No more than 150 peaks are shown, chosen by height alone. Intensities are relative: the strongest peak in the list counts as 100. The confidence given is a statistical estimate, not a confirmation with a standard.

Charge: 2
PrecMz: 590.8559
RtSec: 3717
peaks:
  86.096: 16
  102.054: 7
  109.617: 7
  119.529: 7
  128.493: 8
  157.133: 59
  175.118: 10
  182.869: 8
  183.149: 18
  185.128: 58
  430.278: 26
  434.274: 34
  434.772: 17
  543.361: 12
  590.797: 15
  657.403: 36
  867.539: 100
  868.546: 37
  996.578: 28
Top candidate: ALEPINLLAAR
Posterior probability: 99%
PTMs: none | Chemical formula: C53H93N15O15 | Mass error: -0.3 ppm | Explained intensity: 88% | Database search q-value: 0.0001
Labelled peaks:
y1: 175.118
y4: 430.278
y5: 543.361
y6: 657.403
y8: 867.539
y8++: 434.274
y9: 996.578
b2: 185.128
a2: 157.133
imm L/I: 86.096
imm E: 102.054
y8++ iso1: 434.772
y8 iso1: 868.546

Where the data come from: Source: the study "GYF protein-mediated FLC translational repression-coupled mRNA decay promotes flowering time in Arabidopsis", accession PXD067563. The sample material stems from Arabidopsis thaliana. The peptides come from proteins digested with trypsin. Note that the data were acquired on Orbitrap Eclipse with HCD fragmentation.